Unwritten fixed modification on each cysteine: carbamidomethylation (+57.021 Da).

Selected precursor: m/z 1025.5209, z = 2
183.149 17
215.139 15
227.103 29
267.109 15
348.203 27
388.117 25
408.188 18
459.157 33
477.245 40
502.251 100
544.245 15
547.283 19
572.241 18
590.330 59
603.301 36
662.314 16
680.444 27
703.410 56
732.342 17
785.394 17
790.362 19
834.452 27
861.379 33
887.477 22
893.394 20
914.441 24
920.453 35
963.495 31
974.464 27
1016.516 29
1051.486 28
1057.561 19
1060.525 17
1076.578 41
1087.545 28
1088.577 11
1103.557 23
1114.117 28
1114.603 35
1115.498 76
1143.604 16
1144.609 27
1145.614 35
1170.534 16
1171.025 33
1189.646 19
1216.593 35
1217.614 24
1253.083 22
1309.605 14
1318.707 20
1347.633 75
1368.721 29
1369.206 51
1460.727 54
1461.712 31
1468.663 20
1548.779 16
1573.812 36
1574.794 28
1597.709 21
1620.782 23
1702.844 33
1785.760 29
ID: PLHELIMQ(deam)LLEETPEEK
Match probability: 0.99
Not ruled out: none found
Modified residues: deamidation on Q8
Formula: C91H148N20O31S
Precursor error: -3.3 ppm
Backbone bonds with an ion: 12 of 16
Organism: Homo sapiens
Precursor neutral mass: 2049.027 Da
Annotation: y4 (502.251), y11 (1347.633), b5 (590.330), b6 (703.410), y12 (1460.727), b9 (1076.578), b4 (477.245), y13 (1573.812), y5 (603.301), y10 (1216.593), y15(2+) (920.453), y14 (1702.844), y7 (861.379), b8 (963.495), prec-H2O(2+) (1016.516), internal PE (227.103), y9 (1087.545), b7 (834.452), y8 (974.464), b3 (348.203), b11 (1318.707), a2 (183.149), y6 (732.342), b13 (1548.779), internal HE (267.109)

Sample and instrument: Biological source: Homo sapiens. Conditions of this sample: run type: fraction series; material: cell lysate tryptic digest; method: 2D SCX-RP UHPLC-MS/MS, long gradients; fraction: SCX 50 mM salt step. Enzyme used for proteolysis: trypsin. Peptides were fragmented with HCD.